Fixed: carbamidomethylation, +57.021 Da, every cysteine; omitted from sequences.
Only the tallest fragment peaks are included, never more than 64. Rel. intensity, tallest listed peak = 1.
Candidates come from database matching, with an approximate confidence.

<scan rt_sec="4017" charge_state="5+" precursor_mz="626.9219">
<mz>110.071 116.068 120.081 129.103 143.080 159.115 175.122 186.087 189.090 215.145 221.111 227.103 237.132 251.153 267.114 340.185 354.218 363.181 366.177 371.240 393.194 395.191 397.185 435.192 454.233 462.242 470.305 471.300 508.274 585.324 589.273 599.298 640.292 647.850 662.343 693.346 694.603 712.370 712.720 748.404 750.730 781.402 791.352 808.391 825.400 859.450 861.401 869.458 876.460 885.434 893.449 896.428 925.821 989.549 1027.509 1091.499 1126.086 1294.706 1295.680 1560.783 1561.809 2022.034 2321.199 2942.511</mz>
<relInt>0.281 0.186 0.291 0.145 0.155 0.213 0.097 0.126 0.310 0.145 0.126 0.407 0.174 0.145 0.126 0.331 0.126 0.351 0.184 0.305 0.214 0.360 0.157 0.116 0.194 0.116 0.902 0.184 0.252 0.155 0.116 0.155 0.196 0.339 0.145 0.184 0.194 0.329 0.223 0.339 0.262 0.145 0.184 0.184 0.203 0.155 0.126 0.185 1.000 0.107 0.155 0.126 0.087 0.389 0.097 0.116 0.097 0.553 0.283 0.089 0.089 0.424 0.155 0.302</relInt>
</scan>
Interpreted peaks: 110.071 immonium H, 175.122 y1, 186.087 int. NA, 189.090 b2, 227.103 int. PE, 237.132 int. HV, 251.153 int. HI, 267.114 int. HE, 340.185 int. PEL, 354.218 y3-NH3, 363.181 int. PQH, 366.177 int. VHE, 371.240 y3, 395.191 int. PAPE, 454.233 b5, 462.242 int. PQHV, 470.305 y4, 508.274 int. PAPEL, 585.324 y5, 640.292 int. PELNAD, 647.850 y11²⁺, 712.370 y12²⁺, 748.404 y6, 750.730 y19³⁺, 859.450 y7-NH3, 876.460 y7, 989.549 y8, 1294.706 y11, 1560.783 y13, 1561.809 y13 13C, 2022.034 y17, 2321.199 y20, 2942.511 y26
Peptide call: STPAPELNADLPQHVHEPAHIQYDVPVR 99%
Modified residues: none | Chemical formula: C139H212N40O43 | Monoisotopic mass: 3129.5632 Da | Explained intensity: 65% | Backbone bonds with an ion: 15 of 27

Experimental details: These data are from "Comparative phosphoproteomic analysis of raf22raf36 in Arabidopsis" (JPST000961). The sample was sourced from Arabidopsis thaliana. Phosphopeptide-enriched protein digests from Arabidopsis plants analysed by LC-MS/MS on a TripleTOF 5600. Proteolysis: trypsin. Instrument for these spectra: TripleTOF 5600.